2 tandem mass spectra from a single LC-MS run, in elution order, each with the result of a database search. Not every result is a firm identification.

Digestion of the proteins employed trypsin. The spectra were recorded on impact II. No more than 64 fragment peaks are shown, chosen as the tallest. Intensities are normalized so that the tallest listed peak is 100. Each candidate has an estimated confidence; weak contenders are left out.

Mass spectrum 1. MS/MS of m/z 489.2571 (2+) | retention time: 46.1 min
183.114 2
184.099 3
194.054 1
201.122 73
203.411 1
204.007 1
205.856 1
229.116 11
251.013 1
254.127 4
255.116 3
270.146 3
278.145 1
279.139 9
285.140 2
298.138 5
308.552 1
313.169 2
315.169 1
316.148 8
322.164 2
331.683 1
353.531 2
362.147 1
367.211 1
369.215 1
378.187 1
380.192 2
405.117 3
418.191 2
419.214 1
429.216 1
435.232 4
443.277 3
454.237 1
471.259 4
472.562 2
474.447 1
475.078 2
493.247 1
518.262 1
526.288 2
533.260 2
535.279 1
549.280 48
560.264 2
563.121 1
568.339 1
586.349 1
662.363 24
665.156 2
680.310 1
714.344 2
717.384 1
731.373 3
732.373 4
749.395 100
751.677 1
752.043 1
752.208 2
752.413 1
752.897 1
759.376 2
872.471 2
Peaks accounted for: y2 (279.139) | y3 (435.232) | y4 (549.280) | y5 (662.363) | y5^2+ (331.683) | y6 (749.395) | b2 (229.116) | b3 (316.148) | y6-H2O (731.373) | y6-NH3 (732.373) | b3-H2O (298.138) | a2 (201.122)
Assignment: DLSLNRPY [98%]
Specificity: one end was not made by the enzyme

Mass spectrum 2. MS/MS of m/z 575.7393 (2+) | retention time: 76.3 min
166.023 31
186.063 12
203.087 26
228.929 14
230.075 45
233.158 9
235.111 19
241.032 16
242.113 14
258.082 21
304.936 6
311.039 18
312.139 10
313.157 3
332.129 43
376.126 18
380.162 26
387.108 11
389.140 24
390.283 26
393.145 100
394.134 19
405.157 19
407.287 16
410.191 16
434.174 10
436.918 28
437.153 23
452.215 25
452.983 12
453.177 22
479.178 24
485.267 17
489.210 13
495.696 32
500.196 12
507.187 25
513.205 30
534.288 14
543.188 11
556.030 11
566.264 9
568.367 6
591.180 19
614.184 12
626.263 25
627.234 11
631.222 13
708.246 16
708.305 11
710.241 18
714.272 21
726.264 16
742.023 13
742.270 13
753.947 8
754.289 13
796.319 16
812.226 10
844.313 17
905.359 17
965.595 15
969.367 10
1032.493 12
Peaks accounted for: b2 (230.075) | b3 (393.145) | b5 (627.234) | b6 (742.270) | a6 (714.272)
Assignment: NDYFSDFSGV [35%]